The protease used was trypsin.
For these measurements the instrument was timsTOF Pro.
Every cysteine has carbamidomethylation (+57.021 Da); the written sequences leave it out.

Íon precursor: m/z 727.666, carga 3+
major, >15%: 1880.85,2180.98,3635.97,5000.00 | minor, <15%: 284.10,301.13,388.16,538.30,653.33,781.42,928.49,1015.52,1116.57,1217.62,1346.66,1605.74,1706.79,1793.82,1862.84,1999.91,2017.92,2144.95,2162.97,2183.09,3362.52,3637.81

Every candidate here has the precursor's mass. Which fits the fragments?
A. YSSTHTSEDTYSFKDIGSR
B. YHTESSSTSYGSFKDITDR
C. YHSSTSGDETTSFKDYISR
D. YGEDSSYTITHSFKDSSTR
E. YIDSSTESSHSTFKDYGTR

Answer: C, YHSSTSGDETTSFKDYISR.

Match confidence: 0.99
Marked peaks:
| m/z | ion |
|---|---|
| 538.30 | y4 |
| 653.33 | y5 |
| 781.42 | y6 |
| 928.49 | y7 |
| 1015.52 | y8 |
| 1116.57 | y9 |
| 1217.62 | y10 |
| 1346.66 | y11 |
| 1605.74 | y14 |
| 1706.79 | y15 |
| 1793.82 | y16 |
| 1880.85 | y17 |
| 2017.92 | y18 |
| 301.13 | b2 |
| 388.16 | b3 |
| 1862.84 | y17-H2O |
| 1999.91 | y18-H2O |
| 2180.98 | p |